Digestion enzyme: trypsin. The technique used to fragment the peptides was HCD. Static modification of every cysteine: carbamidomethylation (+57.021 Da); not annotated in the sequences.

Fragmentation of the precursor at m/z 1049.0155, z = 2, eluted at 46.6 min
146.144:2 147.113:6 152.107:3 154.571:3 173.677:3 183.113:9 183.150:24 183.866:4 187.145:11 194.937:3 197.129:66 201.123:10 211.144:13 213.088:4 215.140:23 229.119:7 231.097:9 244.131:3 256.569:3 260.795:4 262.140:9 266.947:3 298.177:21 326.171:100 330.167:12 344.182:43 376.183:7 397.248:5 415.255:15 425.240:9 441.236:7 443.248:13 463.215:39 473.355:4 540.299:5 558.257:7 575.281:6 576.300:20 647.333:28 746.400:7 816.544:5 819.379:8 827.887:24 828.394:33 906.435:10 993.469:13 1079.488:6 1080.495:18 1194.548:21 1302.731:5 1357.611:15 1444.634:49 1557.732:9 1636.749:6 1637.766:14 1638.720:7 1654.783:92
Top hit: LTEVPISYNSSCVALSNDK [0.99]
Formula: C89H145N23O33S | Monoisotopic mass: 2096.0096 Da | Matched intensity: 92% | Bond coverage: 17 of 18 | Observed mass: 2096.016 Da | Order not fixed by the main ion series: L1-T2
Peak assignments:
ion	m/z
y1	147.113
y2	262.140
y3	376.183
y4	463.215
y5	576.300
y6	647.333
y7	746.400
y8	906.435
y9	993.469
y10	1080.495
y11	1194.548
y12	1357.611
y13	1444.634
y14	1557.732
y15	1654.783
y15^2	827.887
b2	215.140
b3	344.182
b4	443.248
b5	540.299
y2-18	244.131
y15-18	1636.749
y15-17	1637.766
y15-17^2	819.379
b2-18	197.129
b3-18	326.171
b4-18	425.240
a2	187.145
a4	415.255
int IS-18	183.113
int PI-28	183.150
int IS	201.123
int PI	211.144
int TE-18	213.088
int EV	229.119
int TE	231.097
int PIS	298.177
int TEV	330.167
int PISYN	575.281
y15^2 iso1	828.394